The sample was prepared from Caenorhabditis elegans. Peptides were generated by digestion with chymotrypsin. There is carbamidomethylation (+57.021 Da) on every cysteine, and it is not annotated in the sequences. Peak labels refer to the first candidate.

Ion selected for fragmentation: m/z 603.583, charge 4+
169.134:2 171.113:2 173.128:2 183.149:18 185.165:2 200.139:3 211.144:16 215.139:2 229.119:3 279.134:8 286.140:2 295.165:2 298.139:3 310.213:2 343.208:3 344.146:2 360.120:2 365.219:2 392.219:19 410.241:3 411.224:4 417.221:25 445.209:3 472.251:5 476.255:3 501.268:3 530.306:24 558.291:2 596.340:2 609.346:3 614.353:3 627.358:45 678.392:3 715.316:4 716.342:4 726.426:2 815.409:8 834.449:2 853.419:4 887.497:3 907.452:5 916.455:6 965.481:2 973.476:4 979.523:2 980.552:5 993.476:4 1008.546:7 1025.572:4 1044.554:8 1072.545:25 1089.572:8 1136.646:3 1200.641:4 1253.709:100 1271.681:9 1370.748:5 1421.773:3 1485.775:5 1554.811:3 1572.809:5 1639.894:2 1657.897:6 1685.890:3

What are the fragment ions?
y(4) = 417.221, y(5) = 530.306, y(6) = 627.358, y(7) = 726.426, b(3) = 343.208, b(4) = 472.251, b(6) = 716.342, b(7) = 815.409, b(8) = 916.455, b(9) = 973.476, b(10) = 1072.545, b(11) = 1200.641, b(12) = 1271.681, b(13) = 1370.748, b(14) = 1485.775, b(15) = 1572.809, b(16) = 1685.890, b(10)-CH4SO = 1008.546, b(11)-CH4SO = 1136.646, b(14)-CH4SO = 1421.773, b(16)-H2O++ = 834.449, a(10) = 1044.554, a(16) = 1657.897, internal AVD = 286.140, internal LVP = 310.213, internal PM[Oxidation]VT = 445.209

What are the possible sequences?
{"SVREPM[Oxidation]VTGVKAVDSLVPIGRGQ": "very high"}

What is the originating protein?
ATP synthase subunit alpha, mitochondrial (atp-1, Q9XXK1), residues 169 to 191.

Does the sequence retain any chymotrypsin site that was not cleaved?
The enzyme failed to cut after L16, giving a count of 1.

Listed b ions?
b3, b4, b6, b7, b8, b9, b10, b11, b12, b13, b14, b15 and b16.

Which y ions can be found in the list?
y4, y5, y6 and y7.